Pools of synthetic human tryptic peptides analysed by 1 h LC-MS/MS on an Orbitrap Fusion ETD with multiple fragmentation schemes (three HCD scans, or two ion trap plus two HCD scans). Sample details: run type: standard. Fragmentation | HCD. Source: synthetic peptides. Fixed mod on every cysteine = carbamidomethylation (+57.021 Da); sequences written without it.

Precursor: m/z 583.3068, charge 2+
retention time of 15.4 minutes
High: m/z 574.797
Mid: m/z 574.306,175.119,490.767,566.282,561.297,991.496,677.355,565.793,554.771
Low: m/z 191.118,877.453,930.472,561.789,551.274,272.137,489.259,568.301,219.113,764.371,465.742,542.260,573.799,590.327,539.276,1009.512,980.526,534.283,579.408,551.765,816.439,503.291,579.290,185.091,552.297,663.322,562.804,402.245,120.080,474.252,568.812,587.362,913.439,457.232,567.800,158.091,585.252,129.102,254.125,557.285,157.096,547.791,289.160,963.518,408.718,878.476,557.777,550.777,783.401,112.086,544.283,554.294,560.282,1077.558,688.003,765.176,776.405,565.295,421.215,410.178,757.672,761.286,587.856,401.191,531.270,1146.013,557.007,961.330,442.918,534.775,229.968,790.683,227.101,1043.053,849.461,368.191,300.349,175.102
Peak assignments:
ion	m/z
y_1 +R	175.119
y_2 +N	289.160
y_3 +L	402.245
y_4 +T	503.291
y_5 +S	590.327
y_6 +S	677.355
y_8^2 +NR	474.252
y_9^2 +F	547.791
b_2 +AF	219.113
b_4 +NR	489.259
b_6 +SS	663.322
b_7 +T	764.371
b_8 +L	877.453
b_9 +N	991.496
y_1-17	158.091
y_2-17	272.137
y_7-17	816.439
y_7-17^2	408.718
y_8-17	930.472
y_8-17^2	465.742
y_9-17	1077.558
y_9-17^2	539.276
a_2	191.118
a_8	849.461
parent-18^2	574.306
parent-17^2	574.797
Imm-R-17	112.086
Imm-F	120.080
Top hit: AFNRSSTLNR
Confidence: 99%
Chemical formula: C48H80N18O16 | Error: -0.8 ppm | Share of listed intensity explained: 58% | Residues the ladder does not order: N3-R4